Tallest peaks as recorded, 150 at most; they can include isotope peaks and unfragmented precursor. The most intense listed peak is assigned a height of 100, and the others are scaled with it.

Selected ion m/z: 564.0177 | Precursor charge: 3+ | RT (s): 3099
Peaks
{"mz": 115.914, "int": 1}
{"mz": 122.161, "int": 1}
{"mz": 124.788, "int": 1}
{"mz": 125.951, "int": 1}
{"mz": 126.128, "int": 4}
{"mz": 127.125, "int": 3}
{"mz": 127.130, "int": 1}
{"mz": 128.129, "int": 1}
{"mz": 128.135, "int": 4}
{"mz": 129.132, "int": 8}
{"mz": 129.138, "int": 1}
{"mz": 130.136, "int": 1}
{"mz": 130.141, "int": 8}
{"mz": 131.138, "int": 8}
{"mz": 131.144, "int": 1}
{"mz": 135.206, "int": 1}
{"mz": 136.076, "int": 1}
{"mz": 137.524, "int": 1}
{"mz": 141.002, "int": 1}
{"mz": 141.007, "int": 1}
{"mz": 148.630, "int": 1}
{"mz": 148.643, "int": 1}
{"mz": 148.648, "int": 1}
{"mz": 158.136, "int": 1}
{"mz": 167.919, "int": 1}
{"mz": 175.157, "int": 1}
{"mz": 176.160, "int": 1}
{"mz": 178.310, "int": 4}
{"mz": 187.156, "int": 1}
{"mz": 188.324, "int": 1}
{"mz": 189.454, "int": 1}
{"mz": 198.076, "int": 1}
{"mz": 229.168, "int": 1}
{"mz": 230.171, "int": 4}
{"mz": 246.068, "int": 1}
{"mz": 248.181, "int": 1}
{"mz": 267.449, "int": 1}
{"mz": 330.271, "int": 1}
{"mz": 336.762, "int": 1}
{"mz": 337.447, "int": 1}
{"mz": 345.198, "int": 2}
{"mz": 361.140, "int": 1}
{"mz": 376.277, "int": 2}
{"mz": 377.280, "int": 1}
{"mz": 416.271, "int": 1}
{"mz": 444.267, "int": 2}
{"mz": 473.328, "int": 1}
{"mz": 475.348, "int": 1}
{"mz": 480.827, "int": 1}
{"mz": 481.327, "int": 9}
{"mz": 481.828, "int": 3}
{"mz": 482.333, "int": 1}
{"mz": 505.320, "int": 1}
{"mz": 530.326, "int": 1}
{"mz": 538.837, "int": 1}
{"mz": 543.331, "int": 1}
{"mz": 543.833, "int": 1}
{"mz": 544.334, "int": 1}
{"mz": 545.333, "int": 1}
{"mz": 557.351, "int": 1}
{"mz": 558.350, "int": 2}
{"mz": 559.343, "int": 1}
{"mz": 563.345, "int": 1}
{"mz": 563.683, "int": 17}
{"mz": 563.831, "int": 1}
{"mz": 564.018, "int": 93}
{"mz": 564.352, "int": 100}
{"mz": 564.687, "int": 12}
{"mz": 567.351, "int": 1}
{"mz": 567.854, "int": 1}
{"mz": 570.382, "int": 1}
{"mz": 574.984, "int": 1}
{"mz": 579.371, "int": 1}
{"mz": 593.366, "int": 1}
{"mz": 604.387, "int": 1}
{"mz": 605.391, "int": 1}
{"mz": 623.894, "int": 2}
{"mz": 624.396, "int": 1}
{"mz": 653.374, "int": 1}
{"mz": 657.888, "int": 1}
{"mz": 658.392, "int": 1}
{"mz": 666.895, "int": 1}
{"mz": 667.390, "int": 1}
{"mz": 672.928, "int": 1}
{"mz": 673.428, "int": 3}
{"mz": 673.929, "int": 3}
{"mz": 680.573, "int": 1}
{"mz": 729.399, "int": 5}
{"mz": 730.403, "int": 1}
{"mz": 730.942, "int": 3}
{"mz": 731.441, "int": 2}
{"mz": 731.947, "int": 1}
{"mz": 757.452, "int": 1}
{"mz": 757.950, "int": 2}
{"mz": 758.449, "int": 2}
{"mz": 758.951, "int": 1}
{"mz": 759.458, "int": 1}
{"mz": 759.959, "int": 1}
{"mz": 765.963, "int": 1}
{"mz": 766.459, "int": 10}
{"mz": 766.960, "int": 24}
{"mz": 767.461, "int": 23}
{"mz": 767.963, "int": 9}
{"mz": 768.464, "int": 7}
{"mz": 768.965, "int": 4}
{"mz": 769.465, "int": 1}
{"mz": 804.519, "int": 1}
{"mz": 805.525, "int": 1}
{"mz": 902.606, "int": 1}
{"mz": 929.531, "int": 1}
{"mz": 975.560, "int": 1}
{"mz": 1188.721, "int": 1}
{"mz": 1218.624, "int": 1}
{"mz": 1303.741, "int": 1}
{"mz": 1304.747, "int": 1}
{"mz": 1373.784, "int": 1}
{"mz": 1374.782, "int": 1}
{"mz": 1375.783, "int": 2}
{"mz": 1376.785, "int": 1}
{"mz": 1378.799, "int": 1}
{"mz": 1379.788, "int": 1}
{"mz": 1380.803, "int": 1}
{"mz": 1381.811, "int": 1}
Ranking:
1. (tmt)-DVLGDK(tmt)VEK(tmt) - confident, 99%
Molecular formula: C67[13C]12H135N14[15N]3O22
Calculated monoisotopic mass: 1689.0281 Da
Precursor error: +1.9 ppm
Matched intensity: 68%
Precursor neutral mass: 1689.031 Da
Residues the ladder does not order: none
Ions assigned:
tag reporter: 126.128
tag reporter: 127.125
tag reporter: 127.130
tag reporter: 128.129
tag reporter: 128.135
tag reporter: 129.132
tag reporter: 129.138
tag reporter: 130.136
tag reporter: 130.141
tag reporter: 131.138
tag reporter: 131.144
tag ion: 230.171
b1: 345.198
y1: 376.277
y1 iso1: 377.280
a2: 416.271
b2: 444.267
y4²⁺: 481.327
y4²⁺ iso1: 481.828
y4²⁺ iso2: 482.333
y2: 505.320
y5-NH3²⁺: 530.326
y5²⁺: 538.837
b6²⁺: 543.833
b6²⁺ iso1: 544.334
b3: 557.351
prec³⁺: 564.018
prec³⁺ iso1: 564.352
prec³⁺ iso2: 564.687
y6²⁺: 567.351
y6²⁺ iso1: 567.854
b7²⁺: 593.366
y3: 604.387
y3 iso1: 605.391
y7²⁺: 623.894
y7²⁺ iso1: 624.396
b8²⁺: 657.888
b8²⁺ iso1: 658.392
y8²⁺: 673.428
y8²⁺ iso1: 673.929
b5: 729.399
b5 iso1: 730.403

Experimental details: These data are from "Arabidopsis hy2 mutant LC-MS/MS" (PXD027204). Organism of origin: Arabidopsis thaliana. Protein cleavage by trypsin. Fragmentation by HCD; spectra measured on Orbitrap Fusion Lumos.